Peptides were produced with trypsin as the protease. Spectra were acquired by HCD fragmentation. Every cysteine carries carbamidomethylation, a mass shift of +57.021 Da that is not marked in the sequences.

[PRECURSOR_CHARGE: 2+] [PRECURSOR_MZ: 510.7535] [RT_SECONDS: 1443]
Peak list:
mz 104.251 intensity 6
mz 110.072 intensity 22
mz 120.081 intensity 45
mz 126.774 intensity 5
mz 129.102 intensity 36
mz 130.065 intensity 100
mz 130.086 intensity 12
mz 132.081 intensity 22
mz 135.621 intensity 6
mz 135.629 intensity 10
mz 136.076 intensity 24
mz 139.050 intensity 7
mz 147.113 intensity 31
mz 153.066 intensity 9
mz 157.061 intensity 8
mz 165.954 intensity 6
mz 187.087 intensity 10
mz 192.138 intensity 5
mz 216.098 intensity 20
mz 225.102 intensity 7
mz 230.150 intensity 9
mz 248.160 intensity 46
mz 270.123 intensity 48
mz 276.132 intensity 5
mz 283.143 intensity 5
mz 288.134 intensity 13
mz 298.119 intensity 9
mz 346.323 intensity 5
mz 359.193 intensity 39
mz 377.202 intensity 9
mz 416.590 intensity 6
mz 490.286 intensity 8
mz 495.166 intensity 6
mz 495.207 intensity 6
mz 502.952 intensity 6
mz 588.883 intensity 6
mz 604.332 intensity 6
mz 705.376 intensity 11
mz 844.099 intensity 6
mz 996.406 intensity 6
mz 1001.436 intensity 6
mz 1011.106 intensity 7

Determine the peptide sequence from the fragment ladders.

The 2+ precursor at m/z 510.7535 corresponds to a neutral mass of 1019.492 Da.

With water plus a proton (19.018) as the starting point, the y ladder from the C-terminus reads:
y1 147.113: +128.095 = K
y2 248.160: +101.047 = T
y3 377.202: +129.042 = E
y4 490.286: +113.084 = L/I
y5 604.332: +114.046 = N
y6 705.376: +101.044 = T
From the last y ion to the whole peptide (MH+): 315.12 = possibly E + W

Together the steps give (315.12 Da)TNLETK, with each open stretch written as its mass. Mass does not tell L from I, so L stands for either.

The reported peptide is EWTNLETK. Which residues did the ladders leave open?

- EW: calculated 315.122, observed 315.12
Its calculated mass is 1019.492 Da, and the precursor gives 1019.492.

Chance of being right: 0.99
Identified fragments:
| m/z | ion |
|---|---|
| 129.102 | y1-H2O |
| 130.086 | y1-NH3 |
| 147.113 | y1 |
| 230.150 | y2-H2O |
| 248.160 | y2 |
| 288.134 | a2 |
| 298.119 | b2-H2O |
| 359.193 | y3-H2O |
| 377.202 | y3 |
| 490.286 | y4 |
| 604.332 | y5 |
| 705.376 | y6 |